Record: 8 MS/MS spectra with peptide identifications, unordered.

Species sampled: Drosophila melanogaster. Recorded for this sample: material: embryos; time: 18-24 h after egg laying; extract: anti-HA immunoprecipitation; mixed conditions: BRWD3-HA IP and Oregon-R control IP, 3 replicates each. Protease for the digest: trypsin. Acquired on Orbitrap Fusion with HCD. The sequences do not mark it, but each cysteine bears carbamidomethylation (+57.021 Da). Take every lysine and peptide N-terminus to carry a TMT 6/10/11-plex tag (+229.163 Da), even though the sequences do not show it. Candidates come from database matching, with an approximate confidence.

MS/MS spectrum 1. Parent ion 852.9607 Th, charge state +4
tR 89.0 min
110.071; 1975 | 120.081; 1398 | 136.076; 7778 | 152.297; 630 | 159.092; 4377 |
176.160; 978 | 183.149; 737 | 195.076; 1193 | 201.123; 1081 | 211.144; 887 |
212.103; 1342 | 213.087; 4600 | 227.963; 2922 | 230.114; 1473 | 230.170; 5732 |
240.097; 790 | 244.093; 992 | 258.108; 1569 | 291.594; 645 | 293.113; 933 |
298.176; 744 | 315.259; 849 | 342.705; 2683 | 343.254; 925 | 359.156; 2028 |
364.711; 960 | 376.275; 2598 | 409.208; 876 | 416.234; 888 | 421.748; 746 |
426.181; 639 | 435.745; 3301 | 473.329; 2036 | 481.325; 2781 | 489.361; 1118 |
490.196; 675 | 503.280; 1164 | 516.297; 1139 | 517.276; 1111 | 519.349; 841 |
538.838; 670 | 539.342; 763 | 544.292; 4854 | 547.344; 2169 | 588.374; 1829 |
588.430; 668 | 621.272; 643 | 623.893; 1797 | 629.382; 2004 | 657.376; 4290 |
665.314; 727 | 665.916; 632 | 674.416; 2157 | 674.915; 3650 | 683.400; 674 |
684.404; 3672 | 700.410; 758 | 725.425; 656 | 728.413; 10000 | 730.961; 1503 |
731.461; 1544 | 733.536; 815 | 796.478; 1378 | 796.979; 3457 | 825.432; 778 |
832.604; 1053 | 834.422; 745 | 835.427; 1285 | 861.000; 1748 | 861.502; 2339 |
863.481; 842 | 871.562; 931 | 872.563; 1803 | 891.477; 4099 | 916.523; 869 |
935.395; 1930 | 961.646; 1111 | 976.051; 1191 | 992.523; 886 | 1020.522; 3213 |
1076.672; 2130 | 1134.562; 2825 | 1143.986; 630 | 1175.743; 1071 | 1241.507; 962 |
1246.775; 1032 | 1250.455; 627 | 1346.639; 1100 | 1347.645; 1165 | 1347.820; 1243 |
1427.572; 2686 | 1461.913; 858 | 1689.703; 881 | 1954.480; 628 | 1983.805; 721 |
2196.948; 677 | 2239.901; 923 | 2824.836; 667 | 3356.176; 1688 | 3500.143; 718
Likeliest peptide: GEQIAYENPDITQEMLTAVDEVKK (firm)
Molecular formula: C141[13C]12H249N32[15N]3O49S
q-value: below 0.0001
Observed mass: 3407.814 Da
Peak annotations: 136.076 immonium Y, 230.170 cleaved tag, 359.156 internal-TQE, 376.275 y1, 416.234 b2, 481.325 y4^2+, 490.196 internal-TQEM, 516.297 a3, 538.838 y5^2+, 539.342 y5^2+ 13C, 544.292 b3, 588.374 y6^2+, 623.893 y7^2+, 629.382 a4, 657.376 b4, 674.416 y8^2+, 728.413 b5, 730.961 y9^2+, 731.461 y9^2+ 13C, 733.536 y2, 796.478 y10^2+, 832.604 y3, 861.000 y11^2+, 861.502 y11^2+ 13C, 863.481 a6, 891.477 b6, 916.523 y12-17^2+, 961.646 y4, 992.523 a7, 1020.522 b7, 1076.672 y5, 1134.562 b8, 1175.743 y6, 1246.775 y7, 1346.639 b10, 1347.645 b10 13C, 1347.820 y8

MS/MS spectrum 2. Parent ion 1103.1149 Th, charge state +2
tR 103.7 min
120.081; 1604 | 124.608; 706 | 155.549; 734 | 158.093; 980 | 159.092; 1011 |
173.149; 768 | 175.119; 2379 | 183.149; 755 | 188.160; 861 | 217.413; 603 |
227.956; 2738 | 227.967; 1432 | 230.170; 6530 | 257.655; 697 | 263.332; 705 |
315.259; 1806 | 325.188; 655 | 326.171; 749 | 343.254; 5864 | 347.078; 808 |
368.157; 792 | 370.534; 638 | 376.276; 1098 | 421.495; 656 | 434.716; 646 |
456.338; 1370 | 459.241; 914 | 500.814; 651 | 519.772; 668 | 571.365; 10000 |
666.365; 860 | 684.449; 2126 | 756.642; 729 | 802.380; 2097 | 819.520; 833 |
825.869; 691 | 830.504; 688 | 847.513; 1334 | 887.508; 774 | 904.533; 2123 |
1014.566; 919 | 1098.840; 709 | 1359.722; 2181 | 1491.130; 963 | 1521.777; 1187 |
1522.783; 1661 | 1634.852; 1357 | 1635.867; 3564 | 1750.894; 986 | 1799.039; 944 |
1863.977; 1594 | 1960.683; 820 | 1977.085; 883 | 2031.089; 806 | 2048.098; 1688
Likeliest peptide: LLDLYGWTQGLGAQITAR (good)
Molecular formula: C98[13C]4H162N25[15N]O28
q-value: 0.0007
Organism: Drosophila melanogaster
Observed mass: 2204.215 Da
Peak annotations: 158.093 y1-17, 159.092 immonium W, 175.119 y1, 230.170 cleaved tag, 315.259 a1, 343.254 b1, 456.338 b2, 571.365 b3, 684.449 b4, 819.520 a5, 847.513 b5, 904.533 b6, 1014.566 y10, 1359.722 b10-17, 1521.777 y14, 1522.783 y14 13C, 1634.852 y15

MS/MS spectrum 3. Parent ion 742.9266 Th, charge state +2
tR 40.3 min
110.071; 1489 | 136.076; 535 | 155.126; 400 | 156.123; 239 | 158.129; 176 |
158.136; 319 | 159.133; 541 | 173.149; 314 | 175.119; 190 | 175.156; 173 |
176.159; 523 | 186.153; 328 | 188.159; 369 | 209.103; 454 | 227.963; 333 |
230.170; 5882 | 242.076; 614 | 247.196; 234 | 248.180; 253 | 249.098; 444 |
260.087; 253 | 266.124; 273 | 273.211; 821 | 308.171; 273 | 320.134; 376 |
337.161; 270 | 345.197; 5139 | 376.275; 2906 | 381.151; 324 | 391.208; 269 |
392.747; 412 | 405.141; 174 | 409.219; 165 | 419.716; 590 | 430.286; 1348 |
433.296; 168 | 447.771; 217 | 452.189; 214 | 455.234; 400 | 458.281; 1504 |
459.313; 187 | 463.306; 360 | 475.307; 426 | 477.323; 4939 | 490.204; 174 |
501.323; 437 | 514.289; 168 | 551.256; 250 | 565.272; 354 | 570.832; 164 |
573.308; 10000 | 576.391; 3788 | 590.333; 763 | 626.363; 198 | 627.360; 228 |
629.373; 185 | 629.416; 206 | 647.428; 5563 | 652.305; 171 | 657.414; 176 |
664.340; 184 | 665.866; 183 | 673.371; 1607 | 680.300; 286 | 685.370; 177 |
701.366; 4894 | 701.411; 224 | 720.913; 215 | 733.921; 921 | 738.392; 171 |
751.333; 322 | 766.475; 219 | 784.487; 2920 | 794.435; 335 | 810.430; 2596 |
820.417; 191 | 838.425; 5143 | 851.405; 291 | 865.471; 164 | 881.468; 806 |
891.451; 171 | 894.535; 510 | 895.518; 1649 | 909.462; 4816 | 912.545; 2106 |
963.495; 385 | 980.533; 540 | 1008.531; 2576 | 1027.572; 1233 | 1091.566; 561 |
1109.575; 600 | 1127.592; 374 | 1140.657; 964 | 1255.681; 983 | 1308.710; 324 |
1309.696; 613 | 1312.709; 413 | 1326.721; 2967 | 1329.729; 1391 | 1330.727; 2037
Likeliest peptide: DIDQHAVTK (firm)
Molecular formula: C59[13C]8H111N15[15N]2O20
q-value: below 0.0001
Organism: Drosophila melanogaster
Observed mass: 1483.839 Da
Peak annotations: 110.071 immonium H, 209.103 internal-HA, 230.170 cleaved tag, 266.124 internal-QH, 308.171 internal-HAV, 337.161 internal-QHA, 345.197 b1, 376.275 y1, 381.151 internal-DQH, 392.747 y5^2+, 409.219 internal-HAVT, 419.716 b5^2+, 430.286 a2, 447.771 y6-18^2+, 452.189 internal-DQHA, 455.234 b6^2+, 458.281 b2, 459.313 y2-18, 477.323 y2, 514.289 y7^2+, 570.832 y8^2+, 573.308 b3, 576.391 y3, 629.416 y4-18, 647.428 y4, 673.371 a4, 701.366 b4, 733.921 prec-18^2+, 766.475 y5-18, 784.487 y5, 810.430 a5, 820.417 b5-18, 838.425 b5, 881.468 a6, 891.451 b6-18, 894.535 y6-18, 895.518 y6-17, 909.462 b6, 912.545 y6, 980.533 a7, 1008.531 b7, 1027.572 y7, 1091.566 b8-18, 1109.575 b8, 1140.657 y8

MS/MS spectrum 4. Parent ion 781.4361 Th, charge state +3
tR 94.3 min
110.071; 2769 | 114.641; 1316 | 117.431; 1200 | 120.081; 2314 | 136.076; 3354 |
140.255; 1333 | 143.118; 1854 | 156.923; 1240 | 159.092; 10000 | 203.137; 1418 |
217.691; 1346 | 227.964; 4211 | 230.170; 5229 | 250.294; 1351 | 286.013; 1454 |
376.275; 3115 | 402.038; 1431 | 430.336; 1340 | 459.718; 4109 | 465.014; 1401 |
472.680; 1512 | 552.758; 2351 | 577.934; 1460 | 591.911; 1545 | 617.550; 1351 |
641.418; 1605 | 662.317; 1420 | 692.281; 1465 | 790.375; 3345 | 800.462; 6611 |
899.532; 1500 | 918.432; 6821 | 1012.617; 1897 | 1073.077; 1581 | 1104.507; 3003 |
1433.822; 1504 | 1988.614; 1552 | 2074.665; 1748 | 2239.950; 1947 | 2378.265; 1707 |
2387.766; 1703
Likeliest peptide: CNASQQWLLLVGISALPSR (good)
Molecular formula: C101[13C]4H173N28[15N]O29S
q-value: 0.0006
Organism: Drosophila melanogaster
Observed mass: 2341.286 Da
Peak annotations: 159.092 immonium W, 230.170 cleaved tag, 662.317 b4, 790.375 b5, 800.462 y8, 899.532 y9, 918.432 b6, 1012.617 y10, 1104.507 b7

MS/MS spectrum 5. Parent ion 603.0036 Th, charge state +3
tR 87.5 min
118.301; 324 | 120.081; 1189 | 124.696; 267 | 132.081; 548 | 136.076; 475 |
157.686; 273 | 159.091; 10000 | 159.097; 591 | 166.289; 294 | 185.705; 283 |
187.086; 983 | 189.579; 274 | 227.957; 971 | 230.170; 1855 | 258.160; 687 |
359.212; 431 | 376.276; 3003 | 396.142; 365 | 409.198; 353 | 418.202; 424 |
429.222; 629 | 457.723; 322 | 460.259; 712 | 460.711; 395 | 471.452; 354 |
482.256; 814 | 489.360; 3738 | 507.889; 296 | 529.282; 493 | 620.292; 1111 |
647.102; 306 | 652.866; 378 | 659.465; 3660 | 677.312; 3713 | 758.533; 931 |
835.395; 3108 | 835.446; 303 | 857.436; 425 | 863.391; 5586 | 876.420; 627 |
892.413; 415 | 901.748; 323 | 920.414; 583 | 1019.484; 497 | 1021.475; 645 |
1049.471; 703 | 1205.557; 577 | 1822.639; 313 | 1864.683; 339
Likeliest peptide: ETCGWWVGIIK (firm)
Molecular formula: C79[13C]8H133N17[15N]2O20S
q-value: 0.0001
Observed mass: 1805.989 Da
Peak annotations: 159.091 immonium W, 230.170 cleaved tag, 359.212 b1, 376.276 y1, 460.259 b2, 489.360 y2, 620.292 b3, 659.465 y4, 677.312 b4, 758.533 y5, 835.395 a5, 863.391 b5, 1021.475 a6, 1049.471 b6, 1205.557 b8

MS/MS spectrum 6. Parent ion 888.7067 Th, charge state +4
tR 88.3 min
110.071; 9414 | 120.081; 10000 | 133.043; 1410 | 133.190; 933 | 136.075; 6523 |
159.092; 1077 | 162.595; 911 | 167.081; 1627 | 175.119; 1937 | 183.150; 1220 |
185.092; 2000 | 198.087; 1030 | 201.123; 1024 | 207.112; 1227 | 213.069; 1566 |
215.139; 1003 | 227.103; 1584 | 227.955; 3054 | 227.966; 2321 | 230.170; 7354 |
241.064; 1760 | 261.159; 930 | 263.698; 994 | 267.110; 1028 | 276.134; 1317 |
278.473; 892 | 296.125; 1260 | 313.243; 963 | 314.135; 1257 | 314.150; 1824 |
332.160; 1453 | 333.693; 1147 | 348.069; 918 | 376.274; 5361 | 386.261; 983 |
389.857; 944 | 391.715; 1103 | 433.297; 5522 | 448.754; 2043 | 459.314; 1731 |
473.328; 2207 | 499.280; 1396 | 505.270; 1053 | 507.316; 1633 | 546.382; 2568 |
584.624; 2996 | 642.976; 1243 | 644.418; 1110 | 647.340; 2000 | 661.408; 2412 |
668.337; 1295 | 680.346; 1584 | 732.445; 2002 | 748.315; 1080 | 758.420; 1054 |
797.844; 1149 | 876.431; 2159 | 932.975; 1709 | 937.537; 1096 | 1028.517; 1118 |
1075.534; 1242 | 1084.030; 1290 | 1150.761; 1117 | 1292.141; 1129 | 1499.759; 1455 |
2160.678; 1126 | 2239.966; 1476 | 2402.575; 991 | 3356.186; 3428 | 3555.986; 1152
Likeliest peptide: SITLHDTATCGLHDLSSQFYLTEADIGK (good)
Molecular formula: C150[13C]8H249N37[15N]2O51S
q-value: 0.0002
Organism: Drosophila melanogaster
Observed mass: 3550.798 Da
Peak annotations: 110.071 immonium H, 120.081 immonium F, 133.043 immonium C(cam), 136.075 immonium Y, 201.123 internal-LS, 215.139 internal-IT, 230.170 cleaved tag, 276.134 internal-QF, 376.274 y1, 433.297 y2, 448.754 b6^2+, 499.280 b7^2+, 546.382 y3, 584.624 b14^3+, 644.418 b4, 661.408 y4, 680.346 b17^3+, 732.445 y5, 876.431 b14^2+, 932.975 b15^2+, 1075.534 b18-17^2+, 1084.030 b18^2+, 1499.759 b12

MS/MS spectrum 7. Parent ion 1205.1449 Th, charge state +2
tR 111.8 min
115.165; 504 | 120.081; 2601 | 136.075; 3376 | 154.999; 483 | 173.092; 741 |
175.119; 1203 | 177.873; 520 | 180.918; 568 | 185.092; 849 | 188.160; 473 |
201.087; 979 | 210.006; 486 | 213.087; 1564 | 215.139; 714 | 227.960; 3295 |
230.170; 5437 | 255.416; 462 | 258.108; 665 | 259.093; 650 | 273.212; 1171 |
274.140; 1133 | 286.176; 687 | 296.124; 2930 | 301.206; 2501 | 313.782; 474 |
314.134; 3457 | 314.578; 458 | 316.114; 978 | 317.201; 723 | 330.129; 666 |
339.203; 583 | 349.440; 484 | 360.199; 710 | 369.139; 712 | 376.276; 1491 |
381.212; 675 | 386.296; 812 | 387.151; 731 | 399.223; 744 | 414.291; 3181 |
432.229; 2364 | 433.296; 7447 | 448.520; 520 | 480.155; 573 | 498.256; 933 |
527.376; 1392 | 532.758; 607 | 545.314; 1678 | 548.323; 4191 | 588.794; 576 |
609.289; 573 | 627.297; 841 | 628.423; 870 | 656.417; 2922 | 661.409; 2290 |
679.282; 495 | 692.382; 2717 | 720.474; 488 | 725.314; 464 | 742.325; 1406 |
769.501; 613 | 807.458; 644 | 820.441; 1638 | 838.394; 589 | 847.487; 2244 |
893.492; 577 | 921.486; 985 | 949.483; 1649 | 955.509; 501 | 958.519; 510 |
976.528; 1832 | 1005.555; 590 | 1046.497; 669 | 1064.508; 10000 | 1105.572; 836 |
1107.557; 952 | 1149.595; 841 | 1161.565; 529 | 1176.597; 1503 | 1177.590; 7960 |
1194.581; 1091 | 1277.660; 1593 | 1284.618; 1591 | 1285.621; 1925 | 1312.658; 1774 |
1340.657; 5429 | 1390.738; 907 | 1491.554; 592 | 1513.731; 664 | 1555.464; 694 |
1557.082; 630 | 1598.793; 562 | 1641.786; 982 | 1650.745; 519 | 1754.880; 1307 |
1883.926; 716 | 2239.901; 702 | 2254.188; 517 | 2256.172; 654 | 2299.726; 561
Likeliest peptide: ALLELQLDAEELYQTFQR (good)
Molecular formula: C106[13C]4H174N25[15N]O34
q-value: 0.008
Organism: Drosophila melanogaster
Observed mass: 2408.275 Da
Peak annotations: 120.081 immonium F, 136.075 immonium Y, 175.119 y1, 230.170 cleaved tag, 273.212 a1, 301.206 b1, 386.296 a2, 414.291 b2, 527.376 b3, 628.423 a4, 656.417 b4, 769.501 b5, 1284.618 y10, 1285.621 y10 13C

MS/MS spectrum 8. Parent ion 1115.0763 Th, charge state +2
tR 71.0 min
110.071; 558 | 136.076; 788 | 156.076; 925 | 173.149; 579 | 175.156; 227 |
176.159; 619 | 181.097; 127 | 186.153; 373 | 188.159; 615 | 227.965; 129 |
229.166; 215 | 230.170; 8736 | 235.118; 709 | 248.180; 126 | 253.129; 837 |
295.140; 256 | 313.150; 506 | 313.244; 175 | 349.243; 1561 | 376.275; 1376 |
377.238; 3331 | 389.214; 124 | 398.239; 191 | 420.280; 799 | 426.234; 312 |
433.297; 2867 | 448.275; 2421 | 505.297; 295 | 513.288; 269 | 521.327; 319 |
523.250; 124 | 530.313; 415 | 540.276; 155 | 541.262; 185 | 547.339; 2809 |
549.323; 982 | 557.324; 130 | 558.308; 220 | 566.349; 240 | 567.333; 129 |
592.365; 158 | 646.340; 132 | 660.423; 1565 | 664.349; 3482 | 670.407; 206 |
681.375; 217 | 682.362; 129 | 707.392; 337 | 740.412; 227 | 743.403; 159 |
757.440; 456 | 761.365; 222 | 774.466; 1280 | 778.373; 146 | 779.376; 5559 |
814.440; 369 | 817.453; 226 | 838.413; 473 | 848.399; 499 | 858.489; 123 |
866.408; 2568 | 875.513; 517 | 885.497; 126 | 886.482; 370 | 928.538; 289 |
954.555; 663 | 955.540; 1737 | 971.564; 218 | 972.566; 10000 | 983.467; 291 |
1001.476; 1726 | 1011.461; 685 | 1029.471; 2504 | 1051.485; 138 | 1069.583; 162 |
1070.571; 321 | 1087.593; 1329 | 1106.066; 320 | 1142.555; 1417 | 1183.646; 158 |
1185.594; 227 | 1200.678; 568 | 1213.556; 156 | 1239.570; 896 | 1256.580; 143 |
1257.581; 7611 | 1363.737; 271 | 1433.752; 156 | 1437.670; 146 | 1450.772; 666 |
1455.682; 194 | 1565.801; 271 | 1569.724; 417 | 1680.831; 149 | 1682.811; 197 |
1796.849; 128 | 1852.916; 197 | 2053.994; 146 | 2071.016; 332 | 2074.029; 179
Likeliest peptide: FATDDSYLDPTNLNGK (firm)
Molecular formula: C93[13C]8H155N21[15N]2O33
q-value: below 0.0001
Organism: Drosophila melanogaster
Observed mass: 2228.138 Da
Peak annotations: 136.076 immonium Y, 230.170 cleaved tag, 295.140 internal-PTN-18, 313.150 internal-PTN, 349.243 a1, 376.275 y1, 377.238 b1, 420.280 a2, 426.234 internal-PTNL, 433.297 y2, 448.275 b2, 521.327 a3, 530.313 y3-17, 540.276 internal-PTNLN, 547.339 y3, 549.323 b3, 646.340 b4-18, 660.423 y4, 664.349 b4, 757.440 y5-17, 761.365 b5-18, 774.466 y5, 779.376 b5, 838.413 a6, 848.399 b6-18, 858.489 y6-17, 866.408 b6, 875.513 y6, 954.555 y7-18, 955.540 y7-17, 972.566 y7, 1001.476 a7, 1011.461 b7-18, 1029.471 b7, 1069.583 y8-18, 1070.571 y8-17, 1087.593 y8, 1106.066 prec-18^2+, 1142.555 b8, 1183.646 y9-17, 1200.678 y9, 1239.570 b9-18, 1257.581 b9, 1363.737 y10, 1433.752 y11-17, 1437.670 b11-18, 1450.772 y11, 1455.682 b11, 1565.801 y12, 1569.724 b12, 1680.831 y13, 1682.811 b13, 1796.849 b14, 1852.916 y15